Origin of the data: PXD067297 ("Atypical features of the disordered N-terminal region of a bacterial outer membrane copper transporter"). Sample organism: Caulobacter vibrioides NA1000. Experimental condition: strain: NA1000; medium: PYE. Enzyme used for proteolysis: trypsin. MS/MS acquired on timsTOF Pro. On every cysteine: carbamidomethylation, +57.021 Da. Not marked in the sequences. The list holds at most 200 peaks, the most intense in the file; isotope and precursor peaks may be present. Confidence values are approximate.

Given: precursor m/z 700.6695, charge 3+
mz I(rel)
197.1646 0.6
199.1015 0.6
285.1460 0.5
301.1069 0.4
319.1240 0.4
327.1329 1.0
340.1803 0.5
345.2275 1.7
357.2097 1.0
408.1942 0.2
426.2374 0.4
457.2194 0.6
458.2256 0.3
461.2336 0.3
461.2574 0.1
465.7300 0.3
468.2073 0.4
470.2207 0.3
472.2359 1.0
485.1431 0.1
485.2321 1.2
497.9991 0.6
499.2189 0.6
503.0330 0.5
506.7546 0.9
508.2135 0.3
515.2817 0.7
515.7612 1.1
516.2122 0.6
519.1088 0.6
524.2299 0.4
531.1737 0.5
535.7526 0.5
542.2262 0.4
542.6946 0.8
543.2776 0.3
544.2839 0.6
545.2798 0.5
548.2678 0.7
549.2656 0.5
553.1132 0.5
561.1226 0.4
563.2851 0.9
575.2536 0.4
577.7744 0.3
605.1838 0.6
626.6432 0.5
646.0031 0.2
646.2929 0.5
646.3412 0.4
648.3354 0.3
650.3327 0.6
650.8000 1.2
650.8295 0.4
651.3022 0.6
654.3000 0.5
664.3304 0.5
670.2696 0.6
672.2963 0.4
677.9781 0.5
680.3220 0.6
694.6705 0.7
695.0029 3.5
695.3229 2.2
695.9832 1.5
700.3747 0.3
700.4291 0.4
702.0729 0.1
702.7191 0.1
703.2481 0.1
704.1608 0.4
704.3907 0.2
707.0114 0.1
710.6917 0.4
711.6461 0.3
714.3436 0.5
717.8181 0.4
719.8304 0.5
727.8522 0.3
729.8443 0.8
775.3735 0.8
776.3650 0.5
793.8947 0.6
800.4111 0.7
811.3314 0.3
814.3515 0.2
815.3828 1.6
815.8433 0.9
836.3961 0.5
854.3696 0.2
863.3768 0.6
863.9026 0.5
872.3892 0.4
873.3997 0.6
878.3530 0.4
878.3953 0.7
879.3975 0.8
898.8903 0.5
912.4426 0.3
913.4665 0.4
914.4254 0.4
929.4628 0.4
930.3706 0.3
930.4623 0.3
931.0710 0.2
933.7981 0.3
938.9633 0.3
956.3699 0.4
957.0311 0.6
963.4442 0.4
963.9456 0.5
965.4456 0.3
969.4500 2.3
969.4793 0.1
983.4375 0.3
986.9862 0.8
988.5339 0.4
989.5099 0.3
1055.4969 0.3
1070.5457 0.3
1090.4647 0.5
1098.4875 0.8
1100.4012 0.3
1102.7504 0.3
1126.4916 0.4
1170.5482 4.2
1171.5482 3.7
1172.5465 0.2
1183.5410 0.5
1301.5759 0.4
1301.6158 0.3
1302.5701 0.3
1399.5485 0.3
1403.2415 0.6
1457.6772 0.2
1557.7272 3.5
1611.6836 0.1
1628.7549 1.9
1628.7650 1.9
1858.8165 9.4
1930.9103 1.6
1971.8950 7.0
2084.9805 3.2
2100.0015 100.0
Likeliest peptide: KIDDATGVETTGHEWDGIR - 99%
Formula: C89H138N26O33
Theoretical neutral mass: 2098.9920 Da
Matched intensity: 74%
Bonds covered: 14 of 18
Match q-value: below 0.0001
Order not fixed by the main ion series: T6-V8, W15-D16, G17-I18
Fragment annotation: 345.2275: y3 +GIR; 646.3412: y5 +WD; 775.3735: y6 +E; 912.4426: y7 +H; 969.4500: y8 +G; 485.2321: y8 2+; 535.7526: y9 2+ +T; 650.8000: y11 2+ +ET; 1557.7272: y14 +TGV; 1628.7650: y15 +A; 872.3892: y16 2+ +D; 1858.8165: y17 +D; 1971.8950: y18 +I; 357.2097: b3 +KID; 472.2359: b4 +D; 543.2776: b5 +A; 800.4111: b8 +TGV; 929.4628: b9 +E; 515.7612: b10 2+ +T; 727.8522: b14 2+; 878.3953: b16 2+ +WD; 963.4442: b18 2+ +GI; 577.7744: y10-NH3 2+; 719.8304: y13-H2O 2+; 863.3768: y16-H2O 2+; 863.9026: y16-NH3 2+; 340.1803: b3-NH3; 506.7546: b10-H2O 2+; 1170.5482: b12-H2O; 515.2817: a5; 694.6705: p-H2O 3+; 695.0029: p-NH3 3+; 2100.0015: p; 651.3022: y11 2+ 13C; 930.4623: b9 13C; 963.9456: b18 2+ 13C; 1171.5482: b12-H2O 13C; 1172.5465: b12-H2O 13C2